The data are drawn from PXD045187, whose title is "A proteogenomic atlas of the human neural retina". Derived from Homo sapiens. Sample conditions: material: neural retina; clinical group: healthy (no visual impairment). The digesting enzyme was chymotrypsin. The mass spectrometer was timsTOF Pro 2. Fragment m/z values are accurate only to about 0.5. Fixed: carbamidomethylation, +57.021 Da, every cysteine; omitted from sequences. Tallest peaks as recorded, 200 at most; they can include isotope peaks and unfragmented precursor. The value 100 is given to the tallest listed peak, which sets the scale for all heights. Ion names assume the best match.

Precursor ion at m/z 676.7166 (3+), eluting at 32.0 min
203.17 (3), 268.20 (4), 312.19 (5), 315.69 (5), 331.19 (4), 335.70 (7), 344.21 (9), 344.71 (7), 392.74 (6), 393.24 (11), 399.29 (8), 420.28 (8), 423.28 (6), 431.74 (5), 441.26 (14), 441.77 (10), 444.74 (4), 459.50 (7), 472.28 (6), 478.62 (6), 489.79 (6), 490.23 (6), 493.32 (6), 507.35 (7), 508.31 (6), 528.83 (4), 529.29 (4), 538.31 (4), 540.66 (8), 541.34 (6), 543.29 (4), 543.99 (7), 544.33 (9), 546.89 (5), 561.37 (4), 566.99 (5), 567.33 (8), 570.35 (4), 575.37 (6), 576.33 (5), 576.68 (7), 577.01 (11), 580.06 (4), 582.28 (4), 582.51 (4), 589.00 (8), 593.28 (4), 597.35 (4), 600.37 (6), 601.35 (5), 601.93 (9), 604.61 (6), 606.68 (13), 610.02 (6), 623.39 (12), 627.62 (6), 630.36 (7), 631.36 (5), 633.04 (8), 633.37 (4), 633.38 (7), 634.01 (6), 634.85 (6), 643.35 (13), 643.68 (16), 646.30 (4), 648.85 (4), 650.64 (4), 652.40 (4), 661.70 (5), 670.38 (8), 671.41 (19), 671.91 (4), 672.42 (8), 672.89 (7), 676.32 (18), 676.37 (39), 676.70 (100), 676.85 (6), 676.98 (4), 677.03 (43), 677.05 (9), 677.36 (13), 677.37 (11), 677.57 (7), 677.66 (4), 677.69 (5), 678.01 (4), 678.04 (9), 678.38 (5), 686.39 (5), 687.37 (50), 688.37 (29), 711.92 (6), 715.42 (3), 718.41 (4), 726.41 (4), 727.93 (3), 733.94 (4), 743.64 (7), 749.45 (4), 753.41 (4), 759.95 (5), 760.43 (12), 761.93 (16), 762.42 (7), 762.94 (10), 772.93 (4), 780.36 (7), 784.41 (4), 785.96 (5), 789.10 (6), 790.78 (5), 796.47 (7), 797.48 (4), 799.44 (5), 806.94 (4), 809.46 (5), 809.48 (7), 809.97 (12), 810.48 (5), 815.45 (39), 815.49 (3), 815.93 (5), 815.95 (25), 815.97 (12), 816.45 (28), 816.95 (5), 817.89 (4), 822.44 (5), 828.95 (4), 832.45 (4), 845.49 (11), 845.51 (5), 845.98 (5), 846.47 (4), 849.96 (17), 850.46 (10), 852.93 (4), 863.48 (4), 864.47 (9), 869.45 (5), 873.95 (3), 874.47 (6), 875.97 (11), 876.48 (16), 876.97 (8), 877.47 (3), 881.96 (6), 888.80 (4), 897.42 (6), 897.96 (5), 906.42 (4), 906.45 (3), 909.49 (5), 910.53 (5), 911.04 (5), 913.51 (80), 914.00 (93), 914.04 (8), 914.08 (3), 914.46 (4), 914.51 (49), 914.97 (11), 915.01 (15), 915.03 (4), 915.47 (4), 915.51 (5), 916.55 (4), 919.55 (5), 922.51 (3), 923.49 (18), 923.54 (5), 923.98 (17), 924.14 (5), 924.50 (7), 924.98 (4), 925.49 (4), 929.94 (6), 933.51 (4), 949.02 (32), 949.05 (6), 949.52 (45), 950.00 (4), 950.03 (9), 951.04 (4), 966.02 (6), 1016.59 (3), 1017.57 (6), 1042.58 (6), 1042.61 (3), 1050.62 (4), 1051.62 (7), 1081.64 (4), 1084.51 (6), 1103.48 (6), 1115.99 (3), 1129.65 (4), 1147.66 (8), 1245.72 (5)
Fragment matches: 914.00 b18++, 687.37 b7, 949.52 b19++, 815.45 b16++, 688.37 b7 M+1, 671.41 y13++, 441.26 b9++, 864.47 b9-NH3 or b17++, 344.21 b7++, 399.29 y4, 567.33 y6-H2O, 670.38 b7-NH3, 1147.66 y11, 630.36 b6, 784.41 b8, 1050.62 y10, 203.17 y2
Best candidate: AHPPNLGPPPPLRVGEPVAL
How sure: near certain
Molecular formula: C94H150N26O24
Intensity explained: 19%
Backbone bonds with an ion: 8 of 19
Protein: Splicing factor 3B subunit 2 (SF3B2, Q13435)
Location: 122-141
Cleavage: one end was not made by the enzyme
Order taken from the database: A1-L6, P11-E16, P17-V18